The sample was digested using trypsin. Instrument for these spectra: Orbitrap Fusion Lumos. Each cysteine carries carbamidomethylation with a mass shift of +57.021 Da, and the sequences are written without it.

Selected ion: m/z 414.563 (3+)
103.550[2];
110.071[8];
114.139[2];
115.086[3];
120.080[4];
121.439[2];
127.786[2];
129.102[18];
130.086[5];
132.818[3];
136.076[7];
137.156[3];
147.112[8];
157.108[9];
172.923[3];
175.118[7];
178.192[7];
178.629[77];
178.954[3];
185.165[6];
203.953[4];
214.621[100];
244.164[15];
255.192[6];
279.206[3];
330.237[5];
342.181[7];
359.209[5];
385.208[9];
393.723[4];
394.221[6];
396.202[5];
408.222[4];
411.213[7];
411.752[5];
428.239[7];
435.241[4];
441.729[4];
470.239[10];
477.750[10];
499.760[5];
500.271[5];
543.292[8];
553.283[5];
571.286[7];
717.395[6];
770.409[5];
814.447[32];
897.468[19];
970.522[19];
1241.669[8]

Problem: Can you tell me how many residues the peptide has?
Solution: Number of residues: 10.

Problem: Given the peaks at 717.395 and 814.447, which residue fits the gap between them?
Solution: The distance between the peaks is 97.052, which fits the residue mass of proline (P), 97.053.

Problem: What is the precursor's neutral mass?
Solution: The calculation (m/z − 1.00728) × 3 returns 1240.667 Da.

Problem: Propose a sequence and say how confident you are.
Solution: RRDPPFQTPK
How sure: 0.99

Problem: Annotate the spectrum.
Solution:
120.080 → Imm-F
129.102 → y1-18
130.086 → y1-17
147.112 → y1
157.108 → b2(2+)
214.621 → b3(2+)
244.164 → y2
342.181 → PPF internal
385.208 → b6(2+)
411.213 → b3-17
428.239 → b3
470.239 → PPFQ internal
499.760 → b8(2+)
543.292 → y9(2+)
571.286 → PPFQT internal
717.395 → y6
814.447 → y7
897.468 → b7
1241.669 → p

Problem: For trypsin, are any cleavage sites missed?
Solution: 2 missed: after R1 and R2.

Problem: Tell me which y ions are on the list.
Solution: y1, y2, y6, y7 and y9.